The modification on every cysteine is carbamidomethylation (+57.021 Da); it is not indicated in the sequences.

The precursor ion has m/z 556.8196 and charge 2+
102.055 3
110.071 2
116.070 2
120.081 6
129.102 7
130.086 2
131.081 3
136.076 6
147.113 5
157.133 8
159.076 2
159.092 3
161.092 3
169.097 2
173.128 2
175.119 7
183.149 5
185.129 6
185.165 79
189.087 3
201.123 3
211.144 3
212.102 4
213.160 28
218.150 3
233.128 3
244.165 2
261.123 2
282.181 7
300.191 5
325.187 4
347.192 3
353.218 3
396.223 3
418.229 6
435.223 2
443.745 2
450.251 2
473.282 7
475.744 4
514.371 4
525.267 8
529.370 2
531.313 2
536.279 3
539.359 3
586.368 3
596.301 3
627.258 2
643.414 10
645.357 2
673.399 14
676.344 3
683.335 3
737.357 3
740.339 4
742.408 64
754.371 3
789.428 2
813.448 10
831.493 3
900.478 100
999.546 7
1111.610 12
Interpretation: LVSAPNLAEAK
Estimated confidence: very strong
Modifications: none
Formula: C49H85N13O16
Calculated monoisotopic mass: 1111.6237 Da
Precursor error: +0.8 ppm
Backbone bonds with an ion: 10 of 10
Protein match: Uncharacterized protein LOC107792496 isoform X1 (LOC107792496, A0AC58SDY0)
Precursor neutral mass: 1111.625 Da
Order not shown by the fragments: none
Fragment assignments: immonium E at 102.06, y1-H2O at 129.10, y1-NH3 at 130.09, internal-SA-CO at 131.08, y1 at 147.11, internal-LA-CO at 157.13, internal-SA at 159.08, internal-AP at 169.10, internal-LA at 185.13, a2 at 185.17, y2-NH3 at 201.12, internal-PN at 212.10, b2 at 213.16, y2 at 218.15, b3-H2O at 282.18, b3 at 300.19, internal-PNL at 325.19, y3 at 347.19, b4-H2O at 353.22, internal-APNL at 396.22, y4 at 418.23, internal-PNLAE at 525.27, y5 at 531.31, internal-PNLAEA at 596.30, y6 at 645.36, y7 at 742.41, y8 at 813.45, y9 at 900.48, y10 at 999.55

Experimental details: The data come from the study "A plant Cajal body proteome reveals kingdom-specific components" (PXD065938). This sample is of Nicotiana benthamiana origin. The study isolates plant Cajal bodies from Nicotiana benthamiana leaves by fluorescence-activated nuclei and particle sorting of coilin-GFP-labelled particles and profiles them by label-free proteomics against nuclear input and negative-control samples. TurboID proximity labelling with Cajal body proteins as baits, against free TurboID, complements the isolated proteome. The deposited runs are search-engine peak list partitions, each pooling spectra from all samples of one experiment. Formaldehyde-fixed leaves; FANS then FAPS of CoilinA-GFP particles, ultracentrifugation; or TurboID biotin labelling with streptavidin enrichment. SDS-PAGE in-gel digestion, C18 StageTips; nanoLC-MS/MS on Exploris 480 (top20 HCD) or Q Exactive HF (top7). The sample: material: leaf nuclear fractions and isolated Cajal bodies; extract: fluorescence-activated sorted nuclei and particles, crosslink reversed; method: label-free, Orbitrap Exploris 480, top20 HCD; pooled peak list. The peptides result from digestion with trypsin. The software merged each recognised isotope cluster into one peak at charge 1.